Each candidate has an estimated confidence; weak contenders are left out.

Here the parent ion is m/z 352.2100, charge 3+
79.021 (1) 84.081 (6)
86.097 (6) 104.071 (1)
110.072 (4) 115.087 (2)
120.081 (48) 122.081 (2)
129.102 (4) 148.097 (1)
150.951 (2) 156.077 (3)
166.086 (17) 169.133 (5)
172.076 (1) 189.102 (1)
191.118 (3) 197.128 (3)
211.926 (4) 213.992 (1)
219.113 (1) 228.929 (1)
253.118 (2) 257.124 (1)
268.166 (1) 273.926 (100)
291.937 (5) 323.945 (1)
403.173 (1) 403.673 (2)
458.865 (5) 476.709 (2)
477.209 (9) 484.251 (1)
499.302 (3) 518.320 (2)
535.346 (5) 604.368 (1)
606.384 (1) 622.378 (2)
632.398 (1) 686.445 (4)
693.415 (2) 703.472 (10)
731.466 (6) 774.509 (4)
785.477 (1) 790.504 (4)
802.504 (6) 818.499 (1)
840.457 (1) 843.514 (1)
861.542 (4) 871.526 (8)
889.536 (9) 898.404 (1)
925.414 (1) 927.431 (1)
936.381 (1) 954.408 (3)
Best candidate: KIRHPVASF
Estimated probability: 99%
Other possibilities: none
Error: -0.2 ppm | Matched intensity: 42% | Bonds covered: 5 of 8 | Order not fixed by the main ion series: K1-H4
Matched peaks: immonium K-NH3 = 84.081; immonium L/I = 86.097; immonium H = 110.072; immonium F = 120.081; y1 = 166.086; y2 = 253.118; internal PVA = 268.166; b4-NH3 = 518.320; b4 = 535.346; b5 = 632.398; a6 = 703.472; b6 = 731.466; a7 = 774.509; b7-NH3 = 785.477; b7 = 802.504; a8 = 861.542; b8-H2O = 871.526; b8 = 889.536

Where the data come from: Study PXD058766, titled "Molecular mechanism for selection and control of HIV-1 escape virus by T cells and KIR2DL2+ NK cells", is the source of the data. Species in the dataset: Homo sapiens and Human immunodeficiency virus 1. Sample conditions: strain: CD4.221-C*12:02; material: B lymphoblastoid cells; treatment: HIV-1 NL4-3 PolV472A infection; genotype: virus Pol V472A mutant; time: 3 days post infection; extract: HLA class I peptides (W6/32 immunoprecipitation); fraction: odd fraction pool. These peptides were analyzed without prior protease digestion. Spectrometer: Q Exactive HF.